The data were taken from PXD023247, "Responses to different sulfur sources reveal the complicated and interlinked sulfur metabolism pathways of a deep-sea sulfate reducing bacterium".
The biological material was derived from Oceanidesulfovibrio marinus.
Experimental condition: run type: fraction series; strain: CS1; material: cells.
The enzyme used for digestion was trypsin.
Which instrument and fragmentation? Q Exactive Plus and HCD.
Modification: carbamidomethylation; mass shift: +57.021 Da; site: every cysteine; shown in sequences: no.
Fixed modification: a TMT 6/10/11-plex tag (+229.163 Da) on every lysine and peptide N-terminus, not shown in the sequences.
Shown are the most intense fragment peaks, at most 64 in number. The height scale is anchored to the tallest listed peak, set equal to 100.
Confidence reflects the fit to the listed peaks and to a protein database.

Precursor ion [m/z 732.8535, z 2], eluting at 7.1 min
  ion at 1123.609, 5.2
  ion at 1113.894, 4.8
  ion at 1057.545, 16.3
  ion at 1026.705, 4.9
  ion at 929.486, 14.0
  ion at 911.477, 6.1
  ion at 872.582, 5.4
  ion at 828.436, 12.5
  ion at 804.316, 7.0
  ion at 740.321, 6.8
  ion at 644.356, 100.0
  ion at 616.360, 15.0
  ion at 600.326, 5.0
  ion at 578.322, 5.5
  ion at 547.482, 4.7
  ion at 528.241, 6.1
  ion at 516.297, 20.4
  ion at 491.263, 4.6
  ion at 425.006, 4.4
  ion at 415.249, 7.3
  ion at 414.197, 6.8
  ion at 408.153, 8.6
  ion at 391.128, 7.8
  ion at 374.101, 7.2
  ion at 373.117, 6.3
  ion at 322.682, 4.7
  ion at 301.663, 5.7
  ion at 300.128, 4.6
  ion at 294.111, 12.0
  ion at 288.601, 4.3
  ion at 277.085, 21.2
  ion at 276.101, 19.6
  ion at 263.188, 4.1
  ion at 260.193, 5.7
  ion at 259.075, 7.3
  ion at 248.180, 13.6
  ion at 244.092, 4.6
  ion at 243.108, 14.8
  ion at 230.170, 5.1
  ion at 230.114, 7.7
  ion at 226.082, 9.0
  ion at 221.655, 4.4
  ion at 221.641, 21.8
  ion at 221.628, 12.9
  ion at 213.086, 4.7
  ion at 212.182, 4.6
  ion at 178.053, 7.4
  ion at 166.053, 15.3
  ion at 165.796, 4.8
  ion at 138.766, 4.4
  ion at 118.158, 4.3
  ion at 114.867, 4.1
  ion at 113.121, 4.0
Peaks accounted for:
  166.053 y1
  230.114 y2-CH4SO
  230.170 cleaved tag
  243.108 int QN
  276.101 y2-H2O
  277.085 y2-NH3
  294.111 y2
  391.128 y3-NH3
  408.153 y3
  414.197 int TQPS
  415.249 b2
  516.297 b3
  528.241 int PSTQN
  616.360 a4
  644.356 b4
  804.316 y7-NH3
  828.436 b6
  911.477 b7-H2O
  929.486 b7
  1057.545 b8
Top hit: GQTQPSTQNQM(ox), probability 99%
PTMs: oxidation on M11
Formula: C55[13C]4H98N17[15N]O23S
Theoretical neutral mass: 1463.6877 Da
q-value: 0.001
Source protein: Protein HflK (hflK, A0A6P1ZMT4)
Precursor neutral mass: 1463.692 Da
Specificity: one end was not made by the enzyme
Residues whose order the peaks leave open: G1-Q2, P5-S6